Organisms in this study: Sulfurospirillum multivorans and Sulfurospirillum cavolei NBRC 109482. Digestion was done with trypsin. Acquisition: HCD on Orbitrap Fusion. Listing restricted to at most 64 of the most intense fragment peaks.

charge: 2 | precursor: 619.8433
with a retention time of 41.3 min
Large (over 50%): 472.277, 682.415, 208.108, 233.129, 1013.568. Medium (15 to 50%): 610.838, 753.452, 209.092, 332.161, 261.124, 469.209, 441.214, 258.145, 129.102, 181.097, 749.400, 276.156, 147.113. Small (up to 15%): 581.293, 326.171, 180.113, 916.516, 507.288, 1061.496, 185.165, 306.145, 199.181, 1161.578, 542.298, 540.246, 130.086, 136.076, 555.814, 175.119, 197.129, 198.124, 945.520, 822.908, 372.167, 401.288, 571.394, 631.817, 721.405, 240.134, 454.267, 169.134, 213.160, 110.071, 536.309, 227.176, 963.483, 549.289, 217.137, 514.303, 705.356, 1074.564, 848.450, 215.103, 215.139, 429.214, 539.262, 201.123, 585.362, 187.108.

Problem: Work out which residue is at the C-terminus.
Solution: Lysine, written K.

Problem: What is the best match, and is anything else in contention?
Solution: {"QPPYAPIPVEK": 0.99}

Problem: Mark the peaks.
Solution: 147.113 (y1); 276.156 (y2); 472.277 (y4); 585.362 (y5); 682.415 (y6); 753.452 (y7); 916.516 (y8); 1013.568 (y9); 507.288 (y9^2); 555.814 (y10^2); 129.102 (y1-H2O); 130.086 (y1-NH3); 258.145 (y2-H2O); 454.267 (y4-H2O); 208.108 (b2-H2O); 209.092 (b2-NH3); 306.145 (b3-NH3); 469.209 (b4-NH3); 539.262 (b5-H2O); 540.246 (b5-NH3); 749.400 (b7-H2O); 945.520 (b9-H2O); 1074.564 (b10-H2O); 198.124 (a2); 610.838 (prec-H2O^2); 169.134 (int PV-CO); 197.129 (int PV); 233.129 (int PY-CO); 261.124 (int PY); 326.171 (int PVE); 332.161 (int PYA); 429.214 (int PPYA); 536.309 (int PIPVE); 542.298 (int PYAPI); 136.076 (imm. Y)

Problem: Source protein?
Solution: ATP synthase subunit alpha (atpA, A0AA86AK57, Sulfurospirillum multivorans), residues 424 to 434.

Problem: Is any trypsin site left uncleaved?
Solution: No missed cleavages.

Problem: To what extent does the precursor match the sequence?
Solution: By calculation the m/z is 619.8426, which means an error of +1.1 ppm.

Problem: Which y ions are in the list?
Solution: y1, y2, y4, y5, y6, y7, y8, y9 and y10.